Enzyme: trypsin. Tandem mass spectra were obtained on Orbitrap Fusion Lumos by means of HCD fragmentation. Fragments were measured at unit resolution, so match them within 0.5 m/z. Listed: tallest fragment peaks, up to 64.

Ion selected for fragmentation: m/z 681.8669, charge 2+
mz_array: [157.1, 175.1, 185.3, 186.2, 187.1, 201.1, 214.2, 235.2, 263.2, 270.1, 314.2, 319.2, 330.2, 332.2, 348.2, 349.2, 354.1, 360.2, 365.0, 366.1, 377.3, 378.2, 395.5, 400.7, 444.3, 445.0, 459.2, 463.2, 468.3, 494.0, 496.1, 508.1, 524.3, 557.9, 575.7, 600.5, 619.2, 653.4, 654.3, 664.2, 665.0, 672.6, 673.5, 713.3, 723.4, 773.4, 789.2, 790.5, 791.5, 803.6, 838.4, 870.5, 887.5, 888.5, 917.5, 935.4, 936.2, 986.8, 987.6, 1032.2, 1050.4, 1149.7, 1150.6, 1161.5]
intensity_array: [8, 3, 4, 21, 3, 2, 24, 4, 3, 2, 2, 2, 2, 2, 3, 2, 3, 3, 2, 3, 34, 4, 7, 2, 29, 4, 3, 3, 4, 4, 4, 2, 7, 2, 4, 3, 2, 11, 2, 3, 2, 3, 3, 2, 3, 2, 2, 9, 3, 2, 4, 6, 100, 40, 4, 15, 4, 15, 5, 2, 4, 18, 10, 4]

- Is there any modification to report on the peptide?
  No reportable modification.

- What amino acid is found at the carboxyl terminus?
  Arginine, R.

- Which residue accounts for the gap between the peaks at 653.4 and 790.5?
  The interval measures 137.1 and matches histidine (H), residue mass 137.1.

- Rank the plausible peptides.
  * NVYVPHEVHIR (99%)

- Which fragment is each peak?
  157.1 (y1-H2O), 175.1 (y1), 186.2 (a2), 214.2 (b2), 360.2 (b3-NH3), 377.3 (b3), 378.2 (b3 isotope), 444.3 (y7(2+)), 459.2 (b4-NH3), 524.3 (y4), 653.4 (y5), 654.3 (y5 isotope), 773.4 (y6-NH3), 790.5 (y6), 791.5 (y6 isotope), 870.5 (y7-NH3), 887.5 (y7), 888.5 (y7 isotope), 1149.7 (y9), 1150.6 (y9 isotope)